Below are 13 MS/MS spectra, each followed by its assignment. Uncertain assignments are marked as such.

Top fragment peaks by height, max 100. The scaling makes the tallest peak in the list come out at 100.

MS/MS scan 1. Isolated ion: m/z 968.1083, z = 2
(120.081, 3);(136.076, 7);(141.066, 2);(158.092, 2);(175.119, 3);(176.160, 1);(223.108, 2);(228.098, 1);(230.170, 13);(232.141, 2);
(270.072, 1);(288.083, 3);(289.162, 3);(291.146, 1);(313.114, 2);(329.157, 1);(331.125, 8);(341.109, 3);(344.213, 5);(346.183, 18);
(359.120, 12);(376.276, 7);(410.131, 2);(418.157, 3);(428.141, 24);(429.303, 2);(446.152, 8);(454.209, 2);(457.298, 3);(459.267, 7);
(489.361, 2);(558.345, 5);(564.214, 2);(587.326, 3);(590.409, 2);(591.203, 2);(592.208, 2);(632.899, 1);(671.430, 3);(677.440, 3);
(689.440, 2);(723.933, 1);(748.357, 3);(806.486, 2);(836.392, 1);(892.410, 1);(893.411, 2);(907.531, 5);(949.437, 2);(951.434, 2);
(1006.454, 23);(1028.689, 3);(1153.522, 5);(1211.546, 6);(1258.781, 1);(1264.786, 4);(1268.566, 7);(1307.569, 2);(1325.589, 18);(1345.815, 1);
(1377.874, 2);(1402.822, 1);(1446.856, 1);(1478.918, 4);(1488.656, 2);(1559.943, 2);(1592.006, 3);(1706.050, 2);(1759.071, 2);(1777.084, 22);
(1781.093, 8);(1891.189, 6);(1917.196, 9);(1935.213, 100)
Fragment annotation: 376.276 (y1 +K[TMT6plex]), 489.361 (y2 +L), 590.409 (y3 +T), 677.440 (y4 +S), 806.486 (y5 +E), 907.531 (y6 +T), 1264.786 (y7 +K[TMT6plex]), 632.899 (y7^2+), 1377.874 (y8 +I), 689.440 (y8^2+), 1478.918 (y9 +T), 1592.006 (y10 +L), 344.213 (b1 +[TMT6plex]-N), 457.298 (b2 +L), 558.345 (b3 +T), 671.430 (b4 +I), 1028.689 (b5 +K[TMT6plex]), 1258.781 (b7 +TE), 1345.815 (b8 +S), 1446.856 (b9 +T), 723.933 (b9^2+), 1559.943 (b10 +L), 429.303 (a2), 1935.213 (parent), 230.170 (whole tag)
Sequence: [TMT6plex]-NLTIK[TMT6plex]TESTLK[TMT6plex]
Assignment confidence: 90%
Could also be: nothing close

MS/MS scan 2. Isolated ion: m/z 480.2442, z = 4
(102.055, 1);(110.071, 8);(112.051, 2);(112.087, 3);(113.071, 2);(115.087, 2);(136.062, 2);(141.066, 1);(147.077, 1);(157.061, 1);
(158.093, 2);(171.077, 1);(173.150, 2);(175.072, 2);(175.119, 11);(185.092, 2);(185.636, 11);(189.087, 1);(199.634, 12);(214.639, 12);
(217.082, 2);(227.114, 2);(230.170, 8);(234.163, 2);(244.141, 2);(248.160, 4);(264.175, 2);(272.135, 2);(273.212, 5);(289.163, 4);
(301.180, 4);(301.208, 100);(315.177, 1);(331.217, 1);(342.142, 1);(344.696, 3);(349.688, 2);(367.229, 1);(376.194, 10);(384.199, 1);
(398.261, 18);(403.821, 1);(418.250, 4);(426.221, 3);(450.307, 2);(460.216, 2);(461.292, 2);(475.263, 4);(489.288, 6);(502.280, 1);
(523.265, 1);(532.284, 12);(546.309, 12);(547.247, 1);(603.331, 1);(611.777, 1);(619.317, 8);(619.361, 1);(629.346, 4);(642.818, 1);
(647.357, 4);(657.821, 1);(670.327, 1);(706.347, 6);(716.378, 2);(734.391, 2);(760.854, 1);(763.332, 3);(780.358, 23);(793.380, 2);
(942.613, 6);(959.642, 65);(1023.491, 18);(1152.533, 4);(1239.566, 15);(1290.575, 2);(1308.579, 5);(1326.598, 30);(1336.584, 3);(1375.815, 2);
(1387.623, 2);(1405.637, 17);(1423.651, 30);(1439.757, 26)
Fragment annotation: 175.119 (y1 +R), 289.163 (y3 +GG), 426.221 (y4 +H), 780.358 (y7 +PPC[Carbamidomethyl]), 1023.491 (y9 +SR), 1152.533 (y10 +E), 1239.566 (y11 +S), 1326.598 (y12 +S), 1423.651 (y13 +P), 760.854 (y14^2+ +P), 301.208 (b1 +[TMT6plex]-A), 398.261 (b2 +P), 158.093 (y1-NH3), 272.135 (y3-NH3), 763.332 (y7-NH3), 460.216 (y8-NH3^2+), 611.777 (y11-NH3^2+), 1308.579 (y12-H2O), 1405.637 (y13-H2O), 273.212 (a1), 147.077 (int SS-CO), 157.061 (int SS-H2O), 175.072 (int SS), 185.092 (int PS), 189.087 (int SE-CO), 217.082 (int SE), 244.141 (int SR), 102.055 (imm E), 110.071 (imm H), 112.087 (imm R-NH3), 230.170 (whole tag)
Sequence: [TMT6plex]-APPPSSESRPPC[Carbamidomethyl]HGGR
Assignment confidence: 99%
Could also be: nothing close

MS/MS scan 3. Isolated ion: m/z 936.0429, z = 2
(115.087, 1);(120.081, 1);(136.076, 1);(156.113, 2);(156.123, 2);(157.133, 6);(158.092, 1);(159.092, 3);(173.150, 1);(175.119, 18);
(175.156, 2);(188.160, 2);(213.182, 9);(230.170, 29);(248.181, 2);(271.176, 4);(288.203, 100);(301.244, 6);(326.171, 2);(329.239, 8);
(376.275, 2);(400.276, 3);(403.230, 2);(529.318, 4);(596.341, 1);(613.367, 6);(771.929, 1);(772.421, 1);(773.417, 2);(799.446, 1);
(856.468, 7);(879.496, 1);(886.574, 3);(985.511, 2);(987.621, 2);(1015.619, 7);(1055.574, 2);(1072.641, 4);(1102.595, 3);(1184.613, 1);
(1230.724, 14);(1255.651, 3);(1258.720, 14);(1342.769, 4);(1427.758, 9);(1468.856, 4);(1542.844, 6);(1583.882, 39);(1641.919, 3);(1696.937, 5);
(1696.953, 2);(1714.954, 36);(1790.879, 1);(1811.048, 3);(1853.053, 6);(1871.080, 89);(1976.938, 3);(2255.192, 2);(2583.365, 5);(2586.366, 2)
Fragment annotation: 175.119 (y1 +R), 288.203 (y2 +I), 403.230 (y3 +D), 613.367 (y5 +PL), 799.446 (y6 +W), 856.468 (y7 +G), 985.511 (y8 +E), 1342.769 (y9 +K[TMT6plex]), 1542.844 (y11 +AE), 771.929 (y11^2+), 329.239 (b1 +[TMT6plex]-V), 400.276 (b2 +A), 529.318 (b3 +E), 886.574 (b4 +K[TMT6plex]), 1015.619 (b5 +E), 1072.641 (b6 +G), 1258.720 (b7 +W), 1468.856 (b9 +PL), 1583.882 (b10 +D), 158.092 (y1-NH3), 271.176 (y2-NH3), 596.341 (y5-NH3), 301.244 (a1), 987.621 (a5), 1230.724 (a7), 1871.080 (parent), 326.171 (int PLD), 159.092 (imm W), 230.170 (whole tag)
Sequence: [TMT6plex]-VAEK[TMT6plex]EGWPLDIR
Assignment confidence: 99%
Could also be: nothing close

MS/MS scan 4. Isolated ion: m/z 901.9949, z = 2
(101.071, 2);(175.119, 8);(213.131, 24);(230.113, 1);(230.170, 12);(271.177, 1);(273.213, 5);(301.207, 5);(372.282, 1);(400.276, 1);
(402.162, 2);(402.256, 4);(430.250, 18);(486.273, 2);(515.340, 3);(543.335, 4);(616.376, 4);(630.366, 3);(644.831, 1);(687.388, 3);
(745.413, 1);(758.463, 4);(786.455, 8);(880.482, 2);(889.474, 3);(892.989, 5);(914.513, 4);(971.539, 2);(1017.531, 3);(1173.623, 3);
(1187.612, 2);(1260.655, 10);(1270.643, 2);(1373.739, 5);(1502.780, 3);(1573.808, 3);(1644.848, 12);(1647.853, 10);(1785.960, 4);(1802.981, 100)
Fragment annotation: 175.119 (y1 +R), 616.376 (y5), 745.413 (y6 +E), 889.474 (y8 +GS), 1017.531 (y9 +Q), 1173.623 (y11 +GV), 1260.655 (y12 +S), 1373.739 (y13 +I), 1502.780 (y14 +E), 301.207 (b1 +[TMT6plex]-A), 430.250 (b2 +E), 543.335 (b3 +I), 630.366 (b4 +S), 687.388 (b5 +G), 786.455 (b6 +V), 914.513 (b7 +Q), 971.539 (b8 +G), 1187.612 (b10 +SE), 271.177 (y2-NH3), 1270.643 (b11-H2O), 273.213 (a1), 402.256 (a2), 758.463 (a6), 892.989 (parent-H2O^2+), 1802.981 (parent), 402.162 (int QGSE), 101.071 (imm Q), 230.170 (whole tag)
Sequence: [TMT6plex]-AEISGVQGSETQVLR
Assignment confidence: 99%
Could also be: nothing close

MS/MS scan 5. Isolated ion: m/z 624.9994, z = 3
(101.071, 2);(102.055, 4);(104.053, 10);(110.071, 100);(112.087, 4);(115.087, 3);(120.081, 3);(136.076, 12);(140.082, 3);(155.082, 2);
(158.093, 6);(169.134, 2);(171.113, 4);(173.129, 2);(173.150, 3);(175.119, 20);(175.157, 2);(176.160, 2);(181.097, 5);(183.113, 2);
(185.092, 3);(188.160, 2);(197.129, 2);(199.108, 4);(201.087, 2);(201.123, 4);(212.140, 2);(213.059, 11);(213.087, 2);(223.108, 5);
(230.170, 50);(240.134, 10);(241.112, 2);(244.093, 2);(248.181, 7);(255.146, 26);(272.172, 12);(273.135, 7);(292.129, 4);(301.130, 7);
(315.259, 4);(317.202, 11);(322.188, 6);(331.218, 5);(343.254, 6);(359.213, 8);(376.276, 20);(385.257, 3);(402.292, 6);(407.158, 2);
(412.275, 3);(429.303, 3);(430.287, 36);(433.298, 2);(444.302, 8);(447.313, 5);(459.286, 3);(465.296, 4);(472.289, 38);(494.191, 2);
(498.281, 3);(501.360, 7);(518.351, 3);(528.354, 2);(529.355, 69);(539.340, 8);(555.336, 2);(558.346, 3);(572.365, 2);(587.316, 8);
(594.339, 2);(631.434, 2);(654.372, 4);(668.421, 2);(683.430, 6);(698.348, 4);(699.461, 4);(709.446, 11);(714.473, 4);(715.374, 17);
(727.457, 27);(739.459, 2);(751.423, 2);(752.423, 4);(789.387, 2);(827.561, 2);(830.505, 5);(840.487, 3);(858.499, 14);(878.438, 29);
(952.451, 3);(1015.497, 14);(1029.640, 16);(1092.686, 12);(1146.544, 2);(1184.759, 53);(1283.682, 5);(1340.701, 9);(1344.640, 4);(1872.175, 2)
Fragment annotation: 175.119 (y1 +R), 272.172 (y2 +P), 385.257 (y3 +L), 472.289 (y4 +S), 587.316 (y5 +D), 715.374 (y6 +Q), 878.438 (y7 +Y), 1015.497 (y8 +H), 1146.544 (y9 +M), 1344.640 (y11 +PT), 317.202 (b1 +[TMT6plex]-S), 430.287 (b2 +I), 529.355 (b3 +V), 727.457 (b5 +PT), 858.499 (b6 +M), 498.281 (b7^2+ +H), 158.093 (y1-NH3), 255.146 (y2-NH3), 698.348 (y6-NH3), 412.275 (b2-H2O), 709.446 (b5-H2O), 840.487 (b6-H2O), 402.292 (a2), 501.360 (a3), 699.461 (a5), 830.505 (a6), 169.134 (int VP-CO), 171.113 (int PT-CO), 173.129 (int SL-CO), 181.097 (int PT-H2O), 183.113 (int SL-H2O), 197.129 (int VP), 199.108 (int PT), 201.123 (int SL), 244.093 (int QD), 273.135 (int HY-CO), 292.129 (int YQ), 301.130 (int HY), 407.158 (int YQD), 494.191 (int YQDS), 101.071 (imm Q), 104.053 (imm M), 110.071 (imm H), 112.087 (imm R-NH3), 136.076 (imm Y), 230.170 (whole tag)
Sequence: [TMT6plex]-SIVPTMHYQDSLPR
Assignment confidence: 99%
Could also be: nothing close

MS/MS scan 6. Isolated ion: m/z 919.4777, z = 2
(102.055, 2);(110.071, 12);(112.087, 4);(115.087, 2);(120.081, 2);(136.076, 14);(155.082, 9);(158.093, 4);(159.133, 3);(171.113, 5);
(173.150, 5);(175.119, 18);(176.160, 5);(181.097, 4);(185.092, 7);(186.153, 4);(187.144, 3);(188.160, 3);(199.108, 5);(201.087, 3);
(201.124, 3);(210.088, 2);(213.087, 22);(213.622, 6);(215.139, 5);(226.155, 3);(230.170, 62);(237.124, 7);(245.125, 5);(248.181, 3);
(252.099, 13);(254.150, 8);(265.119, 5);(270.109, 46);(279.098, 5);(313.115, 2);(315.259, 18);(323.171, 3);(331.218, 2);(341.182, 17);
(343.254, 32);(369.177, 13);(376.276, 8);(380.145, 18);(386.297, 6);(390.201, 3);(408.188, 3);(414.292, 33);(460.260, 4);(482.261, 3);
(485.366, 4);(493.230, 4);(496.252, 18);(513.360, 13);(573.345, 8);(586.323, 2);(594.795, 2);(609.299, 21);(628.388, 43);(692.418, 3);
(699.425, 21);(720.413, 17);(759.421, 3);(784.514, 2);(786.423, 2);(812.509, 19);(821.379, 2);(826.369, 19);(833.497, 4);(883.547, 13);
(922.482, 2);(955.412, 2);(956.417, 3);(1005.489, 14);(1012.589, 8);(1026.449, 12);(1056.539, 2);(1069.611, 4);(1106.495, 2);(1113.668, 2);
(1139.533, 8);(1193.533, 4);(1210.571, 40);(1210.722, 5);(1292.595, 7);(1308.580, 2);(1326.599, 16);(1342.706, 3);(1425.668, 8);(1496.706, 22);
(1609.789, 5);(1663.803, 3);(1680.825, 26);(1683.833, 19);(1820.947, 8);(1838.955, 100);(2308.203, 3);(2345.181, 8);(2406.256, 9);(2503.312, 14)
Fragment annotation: 175.119 (y1 +R), 496.252 (y4 +AYS), 826.369 (y8), 955.412 (y9 +E), 1026.449 (y10 +A), 1139.533 (y11 +L), 1210.571 (y12 +A), 343.254 (b1 +[TMT6plex]-L), 414.292 (b2 +A), 513.360 (b3 +V), 628.388 (b4 +D), 699.425 (b5 +A), 812.509 (b6 +L), 883.547 (b7 +A), 1012.589 (b8 +E), 1069.611 (b9 +G), 1342.706 (b12 +GSE), 158.093 (y1-NH3), 245.125 (y2-NH3), 408.188 (y3-NH3), 1193.533 (y12-NH3), 1308.580 (y13-NH3), 315.259 (a1), 386.297 (a2), 485.366 (a3), 784.514 (a6), 102.055 (imm E), 112.087 (imm R-NH3), 136.076 (imm Y), 230.170 (whole tag), 956.417 (y9 isotope)
Sequence: [TMT6plex]-LAVDALAEGGSEAYSR
Assignment confidence: 99%
Could also be: nothing close

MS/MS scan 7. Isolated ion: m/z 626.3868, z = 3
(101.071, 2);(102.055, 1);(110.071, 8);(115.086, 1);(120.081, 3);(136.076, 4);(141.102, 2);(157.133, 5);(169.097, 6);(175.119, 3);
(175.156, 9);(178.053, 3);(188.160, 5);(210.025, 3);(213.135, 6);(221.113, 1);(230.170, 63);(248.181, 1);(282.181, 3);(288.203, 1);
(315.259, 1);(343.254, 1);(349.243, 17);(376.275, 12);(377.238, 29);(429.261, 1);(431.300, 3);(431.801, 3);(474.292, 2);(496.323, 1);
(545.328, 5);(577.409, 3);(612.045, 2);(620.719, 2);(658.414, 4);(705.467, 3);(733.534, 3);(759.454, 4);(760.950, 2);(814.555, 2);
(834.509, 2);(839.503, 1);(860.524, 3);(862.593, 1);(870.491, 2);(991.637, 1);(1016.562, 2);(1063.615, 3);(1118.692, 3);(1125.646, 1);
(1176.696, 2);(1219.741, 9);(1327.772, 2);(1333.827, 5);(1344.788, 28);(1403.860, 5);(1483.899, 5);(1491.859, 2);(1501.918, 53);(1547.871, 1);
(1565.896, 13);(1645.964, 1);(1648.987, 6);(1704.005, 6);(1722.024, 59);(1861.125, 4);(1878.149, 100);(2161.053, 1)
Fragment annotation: 376.275 (y1 +K[TMT6plex]), 733.534 (y2 +K[TMT6plex]), 431.300 (y3^2+ +Q), 1118.692 (y5 +QE), 1219.741 (y6 +T), 1403.860 (y8 +AL), 377.238 (b1 +[TMT6plex]-F), 474.292 (b2 +P), 545.328 (b3 +A), 658.414 (b4 +L), 759.454 (b5 +T), 1016.562 (b7 +QE), 1483.899 (y9-NH3), 870.491 (b6-NH3), 349.243 (a1), 101.071 (imm Q), 102.055 (imm E), 120.081 (imm F), 230.170 (whole tag), 431.801 (y3^2+ isotope)
Sequence: [TMT6plex]-FPALTQEQK[TMT6plex]K[TMT6plex]
Assignment confidence: 99%
Could also be: nothing close

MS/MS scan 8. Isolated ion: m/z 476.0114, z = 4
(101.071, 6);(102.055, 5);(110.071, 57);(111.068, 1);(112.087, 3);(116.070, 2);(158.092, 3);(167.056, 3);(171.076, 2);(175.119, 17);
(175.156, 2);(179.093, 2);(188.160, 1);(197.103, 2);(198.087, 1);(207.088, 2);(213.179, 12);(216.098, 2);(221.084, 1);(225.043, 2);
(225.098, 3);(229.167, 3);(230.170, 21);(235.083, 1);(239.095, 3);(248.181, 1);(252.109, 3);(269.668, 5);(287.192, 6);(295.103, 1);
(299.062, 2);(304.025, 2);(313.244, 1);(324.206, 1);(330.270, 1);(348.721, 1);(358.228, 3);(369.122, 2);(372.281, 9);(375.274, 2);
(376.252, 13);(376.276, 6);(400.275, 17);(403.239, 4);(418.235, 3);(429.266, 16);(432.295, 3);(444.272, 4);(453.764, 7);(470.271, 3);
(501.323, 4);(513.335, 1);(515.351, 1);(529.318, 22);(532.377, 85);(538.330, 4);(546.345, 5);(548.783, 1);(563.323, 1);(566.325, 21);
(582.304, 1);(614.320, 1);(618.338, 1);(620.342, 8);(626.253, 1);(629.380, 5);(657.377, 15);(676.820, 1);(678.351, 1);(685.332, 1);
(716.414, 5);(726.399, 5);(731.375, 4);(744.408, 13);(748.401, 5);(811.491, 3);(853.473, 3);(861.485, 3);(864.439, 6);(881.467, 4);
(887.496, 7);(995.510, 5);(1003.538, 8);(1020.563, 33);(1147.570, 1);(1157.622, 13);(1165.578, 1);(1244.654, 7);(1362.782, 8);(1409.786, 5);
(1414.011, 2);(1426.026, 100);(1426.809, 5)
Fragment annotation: 175.119 (y1 +R), 532.377 (y2 +K[TMT6plex]), 324.206 (y3^2+ +D), 403.239 (y5^2+ +SA), 453.764 (y6^2+ +T), 1020.563 (y7 +N), 1157.622 (y8 +H), 1244.654 (y9 +S), 287.192 (b1 +[TMT6plex]-G), 400.275 (b2 +I), 529.318 (b3 +E), 657.377 (b4 +Q), 744.408 (b5 +S), 881.467 (b6 +H), 995.510 (b7 +N), 548.783 (b8^2+ +T), 685.332 (b11^2+ +SAD), 158.092 (y1-NH3), 515.351 (y2-NH3), 1003.538 (y7-NH3), 614.320 (y9-NH3^2+), 678.351 (y10-NH3^2+), 726.399 (b5-H2O), 864.439 (b6-NH3), 1165.578 (b9-H2O), 676.820 (b11-NH3^2+), 372.281 (a2), 501.323 (a3), 629.380 (a4), 716.414 (a5), 853.473 (a6), 197.103 (int SH-CO), 198.087 (int QS-H2O), 207.088 (int SH-H2O), 216.098 (int QS), 225.098 (int SH), 252.109 (int HN), 101.071 (imm Q), 102.055 (imm E), 110.071 (imm H), 112.087 (imm R-NH3), 230.170 (whole tag)
Sequence: [TMT6plex]-GIEQSHNTSADK[TMT6plex]R
Assignment confidence: 99%
Could also be: nothing close

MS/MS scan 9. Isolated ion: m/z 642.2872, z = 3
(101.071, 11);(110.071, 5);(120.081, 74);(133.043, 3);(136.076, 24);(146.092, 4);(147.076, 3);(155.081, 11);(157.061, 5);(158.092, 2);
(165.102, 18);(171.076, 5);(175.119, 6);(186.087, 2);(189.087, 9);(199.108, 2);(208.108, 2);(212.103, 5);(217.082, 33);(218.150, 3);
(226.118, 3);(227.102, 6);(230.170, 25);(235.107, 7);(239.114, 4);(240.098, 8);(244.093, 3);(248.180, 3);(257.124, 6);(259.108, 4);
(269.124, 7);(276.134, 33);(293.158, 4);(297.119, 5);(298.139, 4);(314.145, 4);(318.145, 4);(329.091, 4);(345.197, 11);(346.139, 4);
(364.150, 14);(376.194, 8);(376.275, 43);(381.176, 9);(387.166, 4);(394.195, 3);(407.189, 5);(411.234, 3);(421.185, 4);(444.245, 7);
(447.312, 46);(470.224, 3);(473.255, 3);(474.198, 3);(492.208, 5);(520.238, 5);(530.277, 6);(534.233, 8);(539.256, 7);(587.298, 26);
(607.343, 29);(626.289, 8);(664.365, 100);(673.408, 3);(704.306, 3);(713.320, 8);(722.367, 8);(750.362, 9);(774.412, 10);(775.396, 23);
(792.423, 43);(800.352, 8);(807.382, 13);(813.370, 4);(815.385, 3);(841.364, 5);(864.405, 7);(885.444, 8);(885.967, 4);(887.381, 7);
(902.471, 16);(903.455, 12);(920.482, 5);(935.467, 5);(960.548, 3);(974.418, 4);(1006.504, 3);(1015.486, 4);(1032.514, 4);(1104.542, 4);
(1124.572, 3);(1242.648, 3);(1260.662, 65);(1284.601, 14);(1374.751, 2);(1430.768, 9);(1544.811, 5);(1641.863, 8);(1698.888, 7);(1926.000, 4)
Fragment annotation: 175.119 (y1 +R), 473.255 (b2 +[TMT6plex]-NE), 158.092 (y1-NH3), 474.198 (y8-NH3^2+), 230.170 (whole tag)
Sequence: [TMT6plex]-NEEMEVMEVEDEGR
Assignment confidence: 60%
Could also be: another sequence or form, 40%

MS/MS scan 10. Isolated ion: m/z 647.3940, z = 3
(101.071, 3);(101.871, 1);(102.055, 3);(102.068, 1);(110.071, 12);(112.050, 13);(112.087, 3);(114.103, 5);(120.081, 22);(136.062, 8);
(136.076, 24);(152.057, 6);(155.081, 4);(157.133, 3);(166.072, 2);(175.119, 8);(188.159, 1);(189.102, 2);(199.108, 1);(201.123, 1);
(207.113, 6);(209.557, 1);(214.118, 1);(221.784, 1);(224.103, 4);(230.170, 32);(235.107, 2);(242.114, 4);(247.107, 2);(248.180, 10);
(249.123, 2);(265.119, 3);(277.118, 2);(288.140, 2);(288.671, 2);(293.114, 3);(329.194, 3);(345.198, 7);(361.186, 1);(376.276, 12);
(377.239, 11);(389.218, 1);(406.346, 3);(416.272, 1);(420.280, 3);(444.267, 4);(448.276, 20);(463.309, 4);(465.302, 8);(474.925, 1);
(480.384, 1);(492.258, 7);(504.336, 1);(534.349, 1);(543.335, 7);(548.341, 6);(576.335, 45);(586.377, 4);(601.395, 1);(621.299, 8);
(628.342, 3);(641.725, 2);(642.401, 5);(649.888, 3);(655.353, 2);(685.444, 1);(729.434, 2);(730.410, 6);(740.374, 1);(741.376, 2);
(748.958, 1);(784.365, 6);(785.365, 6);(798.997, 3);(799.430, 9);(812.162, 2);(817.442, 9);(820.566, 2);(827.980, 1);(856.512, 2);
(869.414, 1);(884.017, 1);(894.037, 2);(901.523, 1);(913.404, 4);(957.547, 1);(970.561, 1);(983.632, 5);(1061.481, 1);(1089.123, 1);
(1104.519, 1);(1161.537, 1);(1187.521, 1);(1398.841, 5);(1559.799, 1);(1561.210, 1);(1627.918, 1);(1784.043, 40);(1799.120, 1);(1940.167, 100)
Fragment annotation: 376.276 (y1 +K[TMT6plex]), 820.566 (y3 +SK[TMT6plex]), 983.632 (y4 +Y), 649.888 (y7^2+ +SVE), 748.958 (y9^2+ +VV), 345.198 (b1 +[TMT6plex]-D), 444.267 (b2 +V), 543.335 (b3 +V), 642.401 (b4 +V), 729.434 (b5 +S), 957.547 (b7 +VE), 416.272 (a2), 641.725 (parent-NH3^3+), 1940.167 (parent), 102.055 (imm E), 136.076 (imm Y), 230.170 (whole tag)
Sequence: [TMT6plex]-DVVVSVEYSK[TMT6plex]K[TMT6plex]
Assignment confidence: 90%
Could also be: nothing close

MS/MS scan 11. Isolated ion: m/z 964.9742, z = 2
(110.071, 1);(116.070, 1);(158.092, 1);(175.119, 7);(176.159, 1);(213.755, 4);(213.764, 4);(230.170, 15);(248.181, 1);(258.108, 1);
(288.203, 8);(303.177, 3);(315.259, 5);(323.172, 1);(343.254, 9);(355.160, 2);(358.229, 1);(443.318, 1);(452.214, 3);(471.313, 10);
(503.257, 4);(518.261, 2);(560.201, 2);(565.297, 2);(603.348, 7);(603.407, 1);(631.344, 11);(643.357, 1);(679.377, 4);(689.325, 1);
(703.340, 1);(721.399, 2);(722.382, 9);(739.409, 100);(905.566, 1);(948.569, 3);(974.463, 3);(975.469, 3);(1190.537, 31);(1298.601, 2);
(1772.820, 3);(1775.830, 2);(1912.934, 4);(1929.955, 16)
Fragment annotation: 175.119 (y1 +R), 288.203 (y2 +I), 739.409 (y6), 1298.601 (y11), 343.254 (b1 +[TMT6plex]-L), 471.313 (b2 +Q), 631.344 (b3 +C[Carbamidomethyl]), 974.463 (b6 +PMD), 1190.537 (b8 +TD), 158.092 (y1-NH3), 721.399 (y6-H2O), 722.382 (y6-NH3), 315.259 (a1), 443.318 (a2), 603.348 (a3), 258.108 (int QE), 323.172 (int PPQ), 355.160 (int PQE), 452.214 (int PPQE), 560.201 (int PMDTD), 565.297 (int PPQEI), 230.170 (whole tag), 975.469 (b6 isotope)
Sequence: [TMT6plex]-LQC[Carbamidomethyl]PMDTDPPQEIR
Assignment confidence: 99%
Could also be: nothing close

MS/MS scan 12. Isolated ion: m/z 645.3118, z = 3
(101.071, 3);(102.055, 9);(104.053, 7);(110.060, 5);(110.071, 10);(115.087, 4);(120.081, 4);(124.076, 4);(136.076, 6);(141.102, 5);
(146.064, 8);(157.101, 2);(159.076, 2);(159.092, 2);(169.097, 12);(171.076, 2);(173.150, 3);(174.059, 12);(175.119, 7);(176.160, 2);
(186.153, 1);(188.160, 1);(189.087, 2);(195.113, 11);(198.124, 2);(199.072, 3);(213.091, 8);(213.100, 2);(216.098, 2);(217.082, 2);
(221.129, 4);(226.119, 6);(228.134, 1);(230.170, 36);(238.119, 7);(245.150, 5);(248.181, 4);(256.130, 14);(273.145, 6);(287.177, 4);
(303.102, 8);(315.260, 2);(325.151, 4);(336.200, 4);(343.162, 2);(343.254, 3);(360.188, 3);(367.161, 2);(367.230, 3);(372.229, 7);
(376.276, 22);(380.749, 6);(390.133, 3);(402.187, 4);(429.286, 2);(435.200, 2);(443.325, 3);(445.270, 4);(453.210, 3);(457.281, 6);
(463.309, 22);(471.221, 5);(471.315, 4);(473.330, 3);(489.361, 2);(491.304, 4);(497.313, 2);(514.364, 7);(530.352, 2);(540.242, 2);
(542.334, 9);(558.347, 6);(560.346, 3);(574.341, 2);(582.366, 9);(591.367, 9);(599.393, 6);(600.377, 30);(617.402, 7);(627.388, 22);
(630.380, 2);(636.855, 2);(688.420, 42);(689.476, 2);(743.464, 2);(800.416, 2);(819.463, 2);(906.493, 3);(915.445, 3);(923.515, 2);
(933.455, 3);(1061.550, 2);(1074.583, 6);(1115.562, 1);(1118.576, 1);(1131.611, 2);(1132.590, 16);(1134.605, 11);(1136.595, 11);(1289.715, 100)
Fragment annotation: 376.276 (y1 +K[TMT6plex]), 463.309 (y2 +S), 591.367 (y3 +Q), 688.420 (y4 +P), 819.463 (y5 +M), 906.493 (y6 +S), 1074.583 (y8 +PA), 174.059 (b1 +[Acetyl]-M), 303.102 (b2 +E), 390.133 (b3 +S), 574.341 (y3-NH3), 336.200 (y4-NH3^2+), 146.064 (a1), 238.119 (int SPA-H2O), 256.130 (int SPA), 343.162 (int SPAS), 471.221 (int PASSQ), 101.071 (imm Q), 102.055 (imm E), 104.053 (imm M), 230.170 (whole tag)
Sequence: [Acetyl]-MESPASSQPASMPQSK[TMT6plex]
Assignment confidence: 99%
Could also be: nothing close

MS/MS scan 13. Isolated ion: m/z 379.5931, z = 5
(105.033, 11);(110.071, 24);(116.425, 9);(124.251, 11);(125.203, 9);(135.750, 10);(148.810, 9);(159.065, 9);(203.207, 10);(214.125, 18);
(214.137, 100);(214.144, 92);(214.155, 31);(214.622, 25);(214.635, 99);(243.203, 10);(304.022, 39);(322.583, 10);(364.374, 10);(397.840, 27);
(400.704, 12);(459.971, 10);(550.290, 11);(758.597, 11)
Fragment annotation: no assignments
Sequence: [TMT6plex]-TPQPSSPM[Oxidation]DQM[Oxidation]GK[TMT6plex]
Assignment confidence: 60%
Could also be: another sequence or form, 40%

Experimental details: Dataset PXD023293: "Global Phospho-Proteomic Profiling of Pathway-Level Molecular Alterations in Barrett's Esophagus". Sample origin: Homo sapiens. For digestion, trypsin was used. Measurements were performed with Q Exactive HF-X as the instrument. Charge deconvolution was applied to those fragments whose charge was readable.